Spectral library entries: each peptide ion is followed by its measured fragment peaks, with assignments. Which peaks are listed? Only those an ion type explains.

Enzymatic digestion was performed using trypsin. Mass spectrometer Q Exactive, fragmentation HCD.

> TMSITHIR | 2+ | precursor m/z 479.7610
173.13 [15.9] int SI-CO
175.12 [22.6] y_1
187.14 [1.6] int IT-CO
201.07 [1.6] int MS-H2O
201.12 [3.8] int SI
205.10 [56.7] a_2
215.14 [1.6] int IT
219.08 [2.9] int MS
223.16 [2.2] int HI-CO
233.10 [16.5] b_2
239.11 [7.7] int TH
251.15 [2.9] int HI
263.66 [4.1] y_4²⁺
271.18 [2.4] y_2-NH3
288.20 [9.6] y_2
302.12 [10.5] b_3-H2O
302.17 [1.5] int SIT
320.13 [5.7] b_3
352.20 [5.6] int ITH
354.71 [3.1] y_6-H2O²⁺
363.72 [2.4] y_6²⁺
408.24 [6.2] y_3-NH3
425.26 [14.1] y_3
439.23 [8.8] int SITH
508.30 [1.6] y_4-H2O
509.28 [4.3] y_4-NH3
526.31 [43.3] y_4
622.37 [1.9] y_5-NH3
639.40 [19.3] y_5
708.42 [5.2] y_6-H2O
709.40 [8.6] y_6-NH3
726.43 [100.0] y_6
857.46 [5.4] y_7
Match probability: 99%